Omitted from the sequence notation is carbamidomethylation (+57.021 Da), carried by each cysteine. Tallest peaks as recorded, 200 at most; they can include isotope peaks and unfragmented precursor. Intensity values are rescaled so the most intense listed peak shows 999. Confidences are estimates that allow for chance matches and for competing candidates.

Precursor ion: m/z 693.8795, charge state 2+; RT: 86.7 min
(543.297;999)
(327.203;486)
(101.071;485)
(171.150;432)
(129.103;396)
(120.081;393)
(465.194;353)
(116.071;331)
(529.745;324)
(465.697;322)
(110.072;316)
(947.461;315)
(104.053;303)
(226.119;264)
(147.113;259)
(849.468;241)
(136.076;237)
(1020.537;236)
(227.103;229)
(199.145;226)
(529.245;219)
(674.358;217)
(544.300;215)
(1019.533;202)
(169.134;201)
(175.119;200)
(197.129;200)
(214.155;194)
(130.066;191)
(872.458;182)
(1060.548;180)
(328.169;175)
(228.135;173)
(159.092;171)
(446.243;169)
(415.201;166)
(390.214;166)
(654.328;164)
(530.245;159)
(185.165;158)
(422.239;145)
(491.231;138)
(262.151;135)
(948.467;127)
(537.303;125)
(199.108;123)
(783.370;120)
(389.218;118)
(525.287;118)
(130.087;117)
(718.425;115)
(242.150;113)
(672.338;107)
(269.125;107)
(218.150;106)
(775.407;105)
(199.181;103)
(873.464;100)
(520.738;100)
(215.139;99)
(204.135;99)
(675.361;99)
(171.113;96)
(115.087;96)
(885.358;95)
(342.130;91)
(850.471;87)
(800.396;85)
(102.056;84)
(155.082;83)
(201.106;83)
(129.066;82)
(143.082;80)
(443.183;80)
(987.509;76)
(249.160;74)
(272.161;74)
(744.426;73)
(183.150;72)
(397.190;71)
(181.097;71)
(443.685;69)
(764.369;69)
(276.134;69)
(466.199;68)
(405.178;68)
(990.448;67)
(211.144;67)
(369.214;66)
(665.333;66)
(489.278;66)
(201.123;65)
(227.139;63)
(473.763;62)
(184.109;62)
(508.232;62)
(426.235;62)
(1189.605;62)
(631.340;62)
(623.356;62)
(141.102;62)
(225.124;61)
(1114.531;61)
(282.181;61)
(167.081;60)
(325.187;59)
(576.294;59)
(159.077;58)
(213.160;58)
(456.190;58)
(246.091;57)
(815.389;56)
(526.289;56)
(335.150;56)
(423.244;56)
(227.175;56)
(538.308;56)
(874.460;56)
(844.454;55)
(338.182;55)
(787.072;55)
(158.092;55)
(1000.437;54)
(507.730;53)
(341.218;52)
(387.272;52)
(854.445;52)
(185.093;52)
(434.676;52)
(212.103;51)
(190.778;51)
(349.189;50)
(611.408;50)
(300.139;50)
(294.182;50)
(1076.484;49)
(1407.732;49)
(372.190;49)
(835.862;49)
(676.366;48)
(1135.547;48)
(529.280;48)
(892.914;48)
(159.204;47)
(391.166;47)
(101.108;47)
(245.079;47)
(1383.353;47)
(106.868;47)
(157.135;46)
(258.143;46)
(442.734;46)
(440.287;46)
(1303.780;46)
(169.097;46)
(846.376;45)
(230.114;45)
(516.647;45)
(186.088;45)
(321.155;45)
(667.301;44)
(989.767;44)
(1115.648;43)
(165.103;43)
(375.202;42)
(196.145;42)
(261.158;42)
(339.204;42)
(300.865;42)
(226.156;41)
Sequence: VVQLFQEPPMAK (0.99)
Calculated monoisotopic mass: 1385.7377 Da
Precursor error: +4.9 ppm
Bond coverage: 10 of 11
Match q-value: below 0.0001
Source protein: Small ribosomal subunit protein mS33 (mrps33, A0A8C4EDZ8)
Position in protein: 33-44
Protein's organism: Dicentrarchus labrax
Order not fixed by the main ion series: none
Marked peaks:
543.297: y5
327.203: b3
101.071: imm(Q)
171.150: a2
129.103: y1-H2O
120.081: imm(F)
947.461: y8
104.053: imm(M)
147.113: y1
199.145: b2
544.300: y5 M+1
1060.548: y9
446.243: y4
654.328: y6-H2O
948.467: y8 M+1
783.370: y7-NH3
389.218: internal QLF
130.087: y1-NH3
672.338: y6
218.150: y2
800.396: y7
102.056: imm(E)
397.190: internal PPMA
405.178: internal FQE
201.123: y2-NH3
844.454: b7
341.218: internal VQL
349.189: y3
300.139: internal PMA
101.108: imm(K)
440.287: b4

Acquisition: Derived from Dicentrarchus labrax. The sample: material: liver; time: 85 days of feeding. Digestion: trypsin. Which instrument? Q Exactive.